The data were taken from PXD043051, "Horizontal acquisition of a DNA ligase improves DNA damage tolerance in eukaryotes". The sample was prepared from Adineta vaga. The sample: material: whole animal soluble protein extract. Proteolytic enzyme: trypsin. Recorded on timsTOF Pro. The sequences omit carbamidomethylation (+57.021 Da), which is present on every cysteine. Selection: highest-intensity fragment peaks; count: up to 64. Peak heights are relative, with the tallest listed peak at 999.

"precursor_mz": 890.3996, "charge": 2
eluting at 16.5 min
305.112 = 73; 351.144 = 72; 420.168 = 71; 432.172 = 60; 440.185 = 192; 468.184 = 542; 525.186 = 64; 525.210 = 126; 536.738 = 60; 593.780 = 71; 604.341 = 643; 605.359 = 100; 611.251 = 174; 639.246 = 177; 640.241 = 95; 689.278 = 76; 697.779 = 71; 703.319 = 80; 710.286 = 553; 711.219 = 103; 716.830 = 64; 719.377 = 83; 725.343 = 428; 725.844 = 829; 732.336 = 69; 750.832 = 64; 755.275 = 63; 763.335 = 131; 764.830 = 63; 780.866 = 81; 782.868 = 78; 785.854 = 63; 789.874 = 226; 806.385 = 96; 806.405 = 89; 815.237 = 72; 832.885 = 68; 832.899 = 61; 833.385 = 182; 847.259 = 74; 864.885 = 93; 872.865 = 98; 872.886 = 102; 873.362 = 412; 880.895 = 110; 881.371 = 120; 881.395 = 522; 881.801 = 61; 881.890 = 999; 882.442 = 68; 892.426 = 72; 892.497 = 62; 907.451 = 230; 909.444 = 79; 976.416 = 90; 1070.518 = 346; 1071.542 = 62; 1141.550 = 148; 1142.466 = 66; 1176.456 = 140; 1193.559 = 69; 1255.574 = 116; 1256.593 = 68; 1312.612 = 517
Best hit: no peptide assigned